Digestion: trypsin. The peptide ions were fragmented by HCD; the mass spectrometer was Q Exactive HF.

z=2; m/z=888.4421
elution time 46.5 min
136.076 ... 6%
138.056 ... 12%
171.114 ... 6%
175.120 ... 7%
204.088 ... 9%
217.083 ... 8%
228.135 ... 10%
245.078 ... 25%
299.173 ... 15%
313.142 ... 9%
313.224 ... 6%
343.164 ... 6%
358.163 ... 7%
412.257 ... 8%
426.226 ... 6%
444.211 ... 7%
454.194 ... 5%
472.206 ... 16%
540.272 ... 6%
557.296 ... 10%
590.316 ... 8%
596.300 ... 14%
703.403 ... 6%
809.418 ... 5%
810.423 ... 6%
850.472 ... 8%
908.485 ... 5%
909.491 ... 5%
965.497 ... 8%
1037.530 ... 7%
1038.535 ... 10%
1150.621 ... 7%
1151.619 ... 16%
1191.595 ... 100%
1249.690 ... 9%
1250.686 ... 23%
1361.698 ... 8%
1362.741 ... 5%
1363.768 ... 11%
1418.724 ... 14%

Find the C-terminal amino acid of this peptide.
Lysine (K).

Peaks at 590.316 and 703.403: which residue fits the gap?
The match is leucine or isoleucine (L/I): gap 113.087, residue mass 113.084.

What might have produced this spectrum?
DELGGLPEDFLNSLEK (0.99)

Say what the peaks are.
y10+ 1191.595
b2+ 245.078
b5+ 472.206
y13+ 1418.724
y10++ 596.300
internal LN 228.135
y8+ 965.497
a2+ 217.083
y5+ 590.316
y7+ 850.472
y12+ 1361.698
a5+ 444.211
b3+ 358.163
y6+ 703.403
internal LG 171.114
b5-H2O+ 454.194

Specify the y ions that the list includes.
y5, y6, y7, y8, y10, y12 and y13.

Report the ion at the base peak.
The signal at m/z 1191.595 corresponds to y10+, namely the last 10 residues (PEDFLNSLEK), charge 1+.